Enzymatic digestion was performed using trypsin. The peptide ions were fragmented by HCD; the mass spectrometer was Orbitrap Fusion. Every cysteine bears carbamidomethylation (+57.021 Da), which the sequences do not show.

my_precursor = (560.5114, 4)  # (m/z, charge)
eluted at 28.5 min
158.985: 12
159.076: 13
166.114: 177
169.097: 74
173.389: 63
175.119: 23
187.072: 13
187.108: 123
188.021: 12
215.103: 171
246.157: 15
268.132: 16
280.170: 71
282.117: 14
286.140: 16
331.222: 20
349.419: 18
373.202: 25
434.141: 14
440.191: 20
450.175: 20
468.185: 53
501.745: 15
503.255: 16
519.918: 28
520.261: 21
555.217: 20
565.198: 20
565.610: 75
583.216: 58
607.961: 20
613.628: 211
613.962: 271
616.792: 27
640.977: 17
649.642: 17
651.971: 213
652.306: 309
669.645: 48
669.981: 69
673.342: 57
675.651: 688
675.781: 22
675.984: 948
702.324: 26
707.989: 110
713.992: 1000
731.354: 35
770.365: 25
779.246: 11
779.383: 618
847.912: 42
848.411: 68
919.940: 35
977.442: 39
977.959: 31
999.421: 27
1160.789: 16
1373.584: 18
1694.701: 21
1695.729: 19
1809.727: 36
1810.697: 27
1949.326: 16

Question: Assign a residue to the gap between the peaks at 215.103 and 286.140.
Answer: The match is alanine (A): gap 71.037, residue mass 71.037.

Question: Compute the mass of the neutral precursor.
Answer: 2238.016 Da, i.e. (m/z − 1.00728) × 4.

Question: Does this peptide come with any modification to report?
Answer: Modifications to report: none.

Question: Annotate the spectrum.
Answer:
175.119	y1 +R
331.222	y2 +R
166.114	y2++
280.170	y4++ +LD
373.202	y6++ +AD
673.342	y11++
779.383	y13++ +PD
519.918	y13+++
847.912	y14++ +H
565.610	y14+++
919.940	y16++ +GS
613.628	y16+++
651.971	y17+++ +D
675.651	y18+++ +A
713.992	y19+++ +D
215.103	b2 +VD
286.140	b3 +A
268.132	b3-H2O
187.108	a2
159.076	DA-CO internal
187.072	DA internal
613.962	y16+++ M+1
652.306	y17+++ M+1
675.984	y18+++ M+1
848.411	y14++ M+1

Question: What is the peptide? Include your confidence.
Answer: VDADGSHPDLTQEEADLDRR
Estimated probability: 0.99

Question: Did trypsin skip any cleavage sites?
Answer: 1 missed: after R19.

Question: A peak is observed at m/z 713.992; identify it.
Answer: m/z 713.992 is identified as y19+++, representing the last 19 residues (DADGSHPDLTQEEADLDRR), charge 3+.

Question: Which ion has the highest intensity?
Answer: For m/z 713.992, the assignment is y19+++: the last 19 residues (DADGSHPDLTQEEADLDRR), charge 3+.